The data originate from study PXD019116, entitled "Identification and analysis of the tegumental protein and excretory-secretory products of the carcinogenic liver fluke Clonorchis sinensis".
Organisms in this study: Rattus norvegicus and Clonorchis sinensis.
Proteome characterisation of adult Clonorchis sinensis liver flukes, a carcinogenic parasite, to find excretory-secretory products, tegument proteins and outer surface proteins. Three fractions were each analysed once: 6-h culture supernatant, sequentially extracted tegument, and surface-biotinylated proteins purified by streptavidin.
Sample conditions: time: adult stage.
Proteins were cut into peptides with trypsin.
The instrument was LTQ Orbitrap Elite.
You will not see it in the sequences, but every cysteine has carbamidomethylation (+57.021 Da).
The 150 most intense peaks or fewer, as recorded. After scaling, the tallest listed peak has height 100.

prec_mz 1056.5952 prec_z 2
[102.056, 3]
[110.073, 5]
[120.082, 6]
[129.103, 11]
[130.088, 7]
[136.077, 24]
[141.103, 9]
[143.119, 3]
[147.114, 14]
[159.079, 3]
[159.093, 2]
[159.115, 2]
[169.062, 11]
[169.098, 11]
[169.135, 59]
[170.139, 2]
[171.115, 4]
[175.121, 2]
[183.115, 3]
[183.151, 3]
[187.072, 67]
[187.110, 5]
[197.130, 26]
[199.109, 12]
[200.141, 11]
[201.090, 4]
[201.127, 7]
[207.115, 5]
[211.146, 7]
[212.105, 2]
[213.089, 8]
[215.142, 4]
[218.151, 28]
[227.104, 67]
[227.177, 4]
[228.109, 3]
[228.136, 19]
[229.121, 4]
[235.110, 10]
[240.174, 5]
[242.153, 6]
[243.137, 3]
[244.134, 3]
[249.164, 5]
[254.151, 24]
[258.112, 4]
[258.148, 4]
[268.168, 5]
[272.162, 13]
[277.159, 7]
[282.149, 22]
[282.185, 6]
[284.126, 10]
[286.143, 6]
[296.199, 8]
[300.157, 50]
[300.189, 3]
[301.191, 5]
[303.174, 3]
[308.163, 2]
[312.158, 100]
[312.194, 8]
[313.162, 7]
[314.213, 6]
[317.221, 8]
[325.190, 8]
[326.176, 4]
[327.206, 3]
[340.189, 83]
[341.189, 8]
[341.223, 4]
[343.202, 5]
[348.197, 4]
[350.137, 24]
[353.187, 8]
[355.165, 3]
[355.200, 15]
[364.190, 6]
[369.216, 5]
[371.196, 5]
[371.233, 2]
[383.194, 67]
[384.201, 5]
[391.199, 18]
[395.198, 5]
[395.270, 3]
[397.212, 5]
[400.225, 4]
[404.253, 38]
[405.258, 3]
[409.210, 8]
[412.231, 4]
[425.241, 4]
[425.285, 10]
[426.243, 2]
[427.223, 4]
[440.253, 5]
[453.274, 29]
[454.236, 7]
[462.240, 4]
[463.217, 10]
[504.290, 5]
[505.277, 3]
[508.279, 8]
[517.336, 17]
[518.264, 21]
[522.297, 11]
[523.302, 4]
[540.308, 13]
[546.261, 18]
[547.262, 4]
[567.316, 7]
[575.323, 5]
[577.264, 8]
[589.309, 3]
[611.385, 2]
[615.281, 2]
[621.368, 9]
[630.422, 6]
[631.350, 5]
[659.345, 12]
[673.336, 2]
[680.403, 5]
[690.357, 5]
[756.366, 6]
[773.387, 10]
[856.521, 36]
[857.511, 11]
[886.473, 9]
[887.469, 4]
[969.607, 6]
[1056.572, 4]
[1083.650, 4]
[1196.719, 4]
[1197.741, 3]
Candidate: EGLAPVDAYLNIPEIISVAK (99%)
Calculated mass: 2111.1514 Da
Error: +11.6 ppm
Bonds covered: 15 of 19
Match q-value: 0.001
Neutral mass: 2111.176 Da
Cleavage: one end was not made by the enzyme
Order not fixed by the main ion series: E1-G2, P5-V6, D7-A8, P13-E14
Matched peaks: a1 102.056, y1-H2O 129.103, y1-NH3 130.088, imm. Y 136.077, y1 147.114, a2 159.079, b2-H2O 169.062, b2 187.072, y2-H2O 200.141, y2-NH3 201.127, y2 218.151, int(GLA) 242.153, int(SVA) 258.148, int(APV) 268.168, a3 272.162, b3-H2O 282.149, int(LAP) 282.185, int(VDA) 286.143, b3 300.157, y3-NH3 300.189, int(PVD) 312.158, int(PVD) M+1 313.162, y3 317.221, int(NIP) 325.190, int(IPE) 340.189, int(IPE) M+1 341.189, a4 343.202, int(DAY) 350.137, b4-H2O 353.187, b4 371.196, int(ISVA) 371.233, int(APVD) 383.194, int(APVD) M+1 384.201, int(YLN) 391.199, y4 404.253, y4 M+1 405.258, int(IPEI) 453.274, int(NIPE) 454.236, int(AYLN) 462.240, y5 517.336, int(PEIIS) 540.308, int(PVDAY) 546.261, int(PVDAY) M+1 547.262, b6 567.316, y6 630.422, int(PVDAYL) 659.345, y12²⁺ 680.403, y8 856.521, y9 969.607, y10 1083.650, y11 1196.719